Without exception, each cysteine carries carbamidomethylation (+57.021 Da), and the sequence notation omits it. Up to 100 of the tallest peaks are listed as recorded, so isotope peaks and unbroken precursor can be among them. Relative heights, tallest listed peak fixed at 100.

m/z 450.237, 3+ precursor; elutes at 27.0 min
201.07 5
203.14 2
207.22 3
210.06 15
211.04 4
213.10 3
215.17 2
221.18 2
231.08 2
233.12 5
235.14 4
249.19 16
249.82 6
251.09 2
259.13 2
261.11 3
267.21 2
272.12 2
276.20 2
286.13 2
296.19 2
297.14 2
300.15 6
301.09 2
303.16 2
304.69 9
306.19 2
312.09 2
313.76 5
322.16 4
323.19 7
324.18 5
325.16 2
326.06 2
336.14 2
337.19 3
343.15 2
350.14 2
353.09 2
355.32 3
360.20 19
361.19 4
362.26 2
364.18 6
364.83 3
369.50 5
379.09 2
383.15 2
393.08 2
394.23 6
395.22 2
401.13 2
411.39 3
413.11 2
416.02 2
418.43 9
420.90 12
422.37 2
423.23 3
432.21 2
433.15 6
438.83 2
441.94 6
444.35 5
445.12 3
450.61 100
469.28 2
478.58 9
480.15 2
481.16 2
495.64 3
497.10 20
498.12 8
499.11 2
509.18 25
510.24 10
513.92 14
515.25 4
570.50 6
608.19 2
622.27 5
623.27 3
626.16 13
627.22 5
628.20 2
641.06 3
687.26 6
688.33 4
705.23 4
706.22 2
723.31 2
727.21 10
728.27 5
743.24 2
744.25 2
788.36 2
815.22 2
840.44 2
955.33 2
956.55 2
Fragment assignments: none
Sequence: no reliable match

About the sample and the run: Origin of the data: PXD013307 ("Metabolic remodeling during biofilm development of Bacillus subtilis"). In terms of species, the sample is from Bacillus subtilis subsp. subtilis NCIB 3610 = ATCC 6051 = DSM 10. Sample conditions: strain: NCIB 3610; material: pellicle biofilm cells; time: 28 h. Protease for the digest: trypsin. MS/MS fragmentation: HCD. Fragment tolerance: 0.5 m/z.